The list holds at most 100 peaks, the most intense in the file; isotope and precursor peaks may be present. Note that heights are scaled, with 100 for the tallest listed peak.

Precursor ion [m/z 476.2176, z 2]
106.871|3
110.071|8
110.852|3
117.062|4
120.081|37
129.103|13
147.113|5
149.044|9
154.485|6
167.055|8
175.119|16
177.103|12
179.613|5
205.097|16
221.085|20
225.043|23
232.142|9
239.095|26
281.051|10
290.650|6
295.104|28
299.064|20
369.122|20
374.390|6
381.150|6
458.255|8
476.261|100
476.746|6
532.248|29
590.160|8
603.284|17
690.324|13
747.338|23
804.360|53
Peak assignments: y1 at 175.119, y2 at 232.142, y5 at 532.248, y6 at 603.284, y8 at 747.338, y9 at 804.360, b2 at 205.097, a2 at 177.103, imm(F) at 120.081
Best match: FGGSAGNEGR (99%)
Mods: none; Elemental formula: C38H58N14O15; Matched intensity: 37%

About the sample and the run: The sample derives from Drosophila melanogaster. The sample: strain: S2 cell line; material: cells; extract: anti-HA immunoprecipitate, in-gel digest. Cleaved with trypsin. MS used: Orbitrap Fusion Lumos. Multiply charged fragments may be listed at their singly charged m/z, since the data were charge-deconvoluted.